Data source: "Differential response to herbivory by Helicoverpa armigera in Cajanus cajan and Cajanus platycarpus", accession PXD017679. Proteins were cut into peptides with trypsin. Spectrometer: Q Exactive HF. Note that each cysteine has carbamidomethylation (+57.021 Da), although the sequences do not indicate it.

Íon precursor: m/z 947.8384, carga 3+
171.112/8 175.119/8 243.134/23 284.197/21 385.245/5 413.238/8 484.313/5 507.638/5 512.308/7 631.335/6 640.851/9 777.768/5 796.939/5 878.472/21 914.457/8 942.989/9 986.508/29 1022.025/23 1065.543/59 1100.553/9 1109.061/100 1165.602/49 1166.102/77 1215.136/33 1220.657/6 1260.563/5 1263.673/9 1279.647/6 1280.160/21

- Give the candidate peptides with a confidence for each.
  GLLEVLSSASEYAQIPIRPGEEEVVR [secure]

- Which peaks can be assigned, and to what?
  175.119: y1
631.335: y5
914.457: y8
640.851: y11^2
796.939: y14^2
878.472: y15^2
942.989: y16^2
986.508: y17^2
1022.025: y18^2
1065.543: y19^2
1109.061: y20^2
1165.602: y21^2
1215.136: y22^2
1279.647: y23^2
171.112: b2
284.197: b3
413.238: b4
512.308: b5
1263.673: y11-NH3
1100.553: y20-NH3^2
385.245: a4
484.313: a5
243.134: internal-LE
1166.102: y21^2 iso1

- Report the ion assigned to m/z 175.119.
  At m/z 175.119 the ion is y1, which denotes the last residue (R), charge 1+.

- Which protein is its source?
  RNA helicase (KK1_014450, A0A151SW63), residues 1852 to 1877.

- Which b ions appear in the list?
  b2, b3, b4 and b5.

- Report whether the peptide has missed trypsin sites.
  Count: 0.